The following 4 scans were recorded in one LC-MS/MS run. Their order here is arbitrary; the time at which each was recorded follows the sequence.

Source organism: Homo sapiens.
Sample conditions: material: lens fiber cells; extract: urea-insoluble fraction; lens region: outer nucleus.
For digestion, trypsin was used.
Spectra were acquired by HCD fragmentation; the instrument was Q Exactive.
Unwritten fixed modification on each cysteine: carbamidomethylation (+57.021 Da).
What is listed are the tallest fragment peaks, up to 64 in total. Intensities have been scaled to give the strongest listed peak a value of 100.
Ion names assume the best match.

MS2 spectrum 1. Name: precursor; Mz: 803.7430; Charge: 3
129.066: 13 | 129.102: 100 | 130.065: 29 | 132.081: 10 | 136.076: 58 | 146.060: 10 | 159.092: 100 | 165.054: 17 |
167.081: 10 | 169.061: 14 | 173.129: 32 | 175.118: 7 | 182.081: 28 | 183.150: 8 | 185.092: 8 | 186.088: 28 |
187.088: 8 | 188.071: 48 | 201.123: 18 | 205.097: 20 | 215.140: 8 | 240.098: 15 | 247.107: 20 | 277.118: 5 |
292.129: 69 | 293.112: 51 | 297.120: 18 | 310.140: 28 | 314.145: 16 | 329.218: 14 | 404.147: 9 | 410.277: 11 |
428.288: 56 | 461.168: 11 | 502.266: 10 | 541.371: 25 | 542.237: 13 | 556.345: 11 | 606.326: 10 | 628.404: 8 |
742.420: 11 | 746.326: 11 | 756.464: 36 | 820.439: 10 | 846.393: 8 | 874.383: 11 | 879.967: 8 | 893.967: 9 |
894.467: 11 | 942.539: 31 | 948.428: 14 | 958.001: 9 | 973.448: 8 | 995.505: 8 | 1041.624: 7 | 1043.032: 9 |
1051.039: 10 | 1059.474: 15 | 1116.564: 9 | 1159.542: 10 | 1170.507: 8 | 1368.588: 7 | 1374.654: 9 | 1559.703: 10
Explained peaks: 129.066 = int. GA | 136.076 = imm Y | 159.092 = imm W | 173.129 = a2 | 182.081 = y1 | 186.088 = int. QG | 201.123 = b2 | 205.097 = int. GF | 277.118 = int. FE | 292.129 = y2-H2O | 293.112 = y2-NH3 | 310.140 = y2 | 314.145 = int. QGQ | 329.218 = b3 | 410.277 = b4-H2O | 428.288 = b4 | 541.371 = b5 | 628.404 = b6 | 756.464 = b8 | 820.439 = b16++ | 893.967 = b17++ | 894.467 = b17++ M+1 | 942.539 = b9 | 958.001 = b18++ | 1041.624 = b10 | 1368.588 = y12
Candidate: SLKVLSGAWVGFEHAGFQGQQY
Confidence: 0.99
Recorded at 55.6 min

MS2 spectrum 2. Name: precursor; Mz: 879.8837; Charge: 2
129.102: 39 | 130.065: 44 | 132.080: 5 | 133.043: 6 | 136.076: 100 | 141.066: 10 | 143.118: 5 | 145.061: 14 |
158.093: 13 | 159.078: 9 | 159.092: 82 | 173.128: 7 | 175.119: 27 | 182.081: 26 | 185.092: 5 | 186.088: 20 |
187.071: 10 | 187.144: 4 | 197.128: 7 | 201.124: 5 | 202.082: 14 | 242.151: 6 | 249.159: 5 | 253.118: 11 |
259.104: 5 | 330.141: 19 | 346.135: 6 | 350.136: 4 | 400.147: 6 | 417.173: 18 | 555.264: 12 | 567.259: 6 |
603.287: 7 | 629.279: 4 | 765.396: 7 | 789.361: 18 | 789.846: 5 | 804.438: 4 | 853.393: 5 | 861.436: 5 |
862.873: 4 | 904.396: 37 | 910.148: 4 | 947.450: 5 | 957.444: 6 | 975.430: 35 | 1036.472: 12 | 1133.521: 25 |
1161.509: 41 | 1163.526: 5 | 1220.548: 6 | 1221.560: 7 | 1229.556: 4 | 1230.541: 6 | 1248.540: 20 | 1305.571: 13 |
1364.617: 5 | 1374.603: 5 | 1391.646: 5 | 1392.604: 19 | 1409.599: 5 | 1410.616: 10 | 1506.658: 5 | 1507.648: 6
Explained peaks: 136.076 = imm Y | 145.061 = int. SG | 158.093 = int. NA-CO | 159.078 = a2 | 159.092 = imm W | 182.081 = y1 | 186.088 = int. NA | 187.071 = b2 | 202.082 = int. SN | 253.118 = y2 | 259.104 = int. GSN | 330.141 = int. GSNA | 346.135 = int. SGSN | 350.136 = b3 | 555.264 = int. PRWD | 603.287 = b5 | 789.361 = b6 | 904.396 = b7 | 975.430 = b8 | 1133.521 = a9 | 1161.509 = b9 | 1220.548 = a10 | 1221.560 = a10 M+1 | 1230.541 = b10-H2O | 1248.540 = b10 | 1305.571 = b11 | 1392.604 = b12
Candidate: GEYPRWDAWSGSNAY
Confidence: 0.99
Recorded at 49.1 min

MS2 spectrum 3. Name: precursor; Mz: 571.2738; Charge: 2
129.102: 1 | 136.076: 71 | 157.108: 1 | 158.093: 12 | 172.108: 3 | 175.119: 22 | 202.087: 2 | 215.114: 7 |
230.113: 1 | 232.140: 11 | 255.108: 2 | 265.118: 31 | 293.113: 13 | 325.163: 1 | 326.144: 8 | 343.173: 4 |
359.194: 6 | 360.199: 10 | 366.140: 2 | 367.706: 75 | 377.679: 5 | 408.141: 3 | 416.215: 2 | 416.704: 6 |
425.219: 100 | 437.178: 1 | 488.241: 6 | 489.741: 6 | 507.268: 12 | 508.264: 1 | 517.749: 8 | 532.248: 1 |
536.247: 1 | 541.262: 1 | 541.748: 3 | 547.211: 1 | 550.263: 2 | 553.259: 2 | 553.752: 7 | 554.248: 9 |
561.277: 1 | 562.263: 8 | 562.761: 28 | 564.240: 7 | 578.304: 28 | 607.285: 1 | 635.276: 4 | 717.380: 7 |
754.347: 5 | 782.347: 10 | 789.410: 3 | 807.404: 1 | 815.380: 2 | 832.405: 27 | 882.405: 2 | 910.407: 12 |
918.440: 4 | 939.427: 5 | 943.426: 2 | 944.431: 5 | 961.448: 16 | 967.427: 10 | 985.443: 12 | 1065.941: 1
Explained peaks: 136.076 = imm Y | 157.108 = y1-H2O | 158.093 = y1-NH3 | 175.119 = y1 | 215.114 = y2-NH3 | 232.140 = y2 | 265.118 = a2 | 293.113 = b2 | 343.173 = y3-NH3 | 359.194 = y6-NH3++ | 360.199 = y3 | 367.706 = y6++ | 408.141 = b3 | 416.215 = y7-H2O++ | 416.704 = y7-NH3++ | 425.219 = y7++ | 489.741 = y8++ | 507.268 = y4 | 536.247 = a4 | 547.211 = b4-NH3 | 561.277 = y5-NH3 | 562.263 = precursor-H2O++ | 562.761 = precursor-NH3++ | 564.240 = b4 | 578.304 = y5 | 607.285 = a5 | 635.276 = b5 | 717.380 = y6-NH3 | 754.347 = a6 | 782.347 = b6 | 832.405 = y7-NH3 | 882.405 = a7 | 910.407 = b7 | 939.427 = a8 | 961.448 = y8-NH3 | 967.427 = b8
Candidate: YEDRAFQGR
Confidence: 0.99
Recorded at 25.4 min

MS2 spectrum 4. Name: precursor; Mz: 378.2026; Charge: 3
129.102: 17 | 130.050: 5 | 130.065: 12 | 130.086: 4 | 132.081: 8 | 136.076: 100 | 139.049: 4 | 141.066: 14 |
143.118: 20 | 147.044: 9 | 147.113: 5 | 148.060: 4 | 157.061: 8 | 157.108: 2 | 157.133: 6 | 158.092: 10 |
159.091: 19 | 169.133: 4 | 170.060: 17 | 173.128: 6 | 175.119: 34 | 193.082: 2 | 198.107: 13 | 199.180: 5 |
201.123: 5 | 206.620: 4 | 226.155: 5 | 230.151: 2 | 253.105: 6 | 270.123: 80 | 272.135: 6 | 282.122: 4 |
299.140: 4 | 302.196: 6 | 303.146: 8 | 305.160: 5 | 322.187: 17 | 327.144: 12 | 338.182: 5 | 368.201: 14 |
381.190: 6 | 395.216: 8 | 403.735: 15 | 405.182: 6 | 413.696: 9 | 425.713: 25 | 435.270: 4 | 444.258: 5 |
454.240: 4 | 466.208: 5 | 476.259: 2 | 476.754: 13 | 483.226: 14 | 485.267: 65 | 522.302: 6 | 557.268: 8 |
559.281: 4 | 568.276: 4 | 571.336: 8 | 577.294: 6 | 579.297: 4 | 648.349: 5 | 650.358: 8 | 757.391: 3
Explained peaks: 136.076 = imm Y | 157.108 = y1-H2O | 158.092 = y1-NH3 | 173.128 = int. SL-CO | 175.119 = y1 | 201.123 = int. SL | 299.140 = a2 | 305.160 = y2-NH3 | 322.187 = y2 | 403.735 = y6++ | 435.270 = y3 | 466.208 = b3-NH3 | 476.259 = y7-H2O++ | 476.754 = y7-NH3++ | 485.267 = y7++ | 522.302 = y4 | 650.358 = y5
Candidate: YYRQSLFR
Confidence: 0.99
Recorded at 36.0 min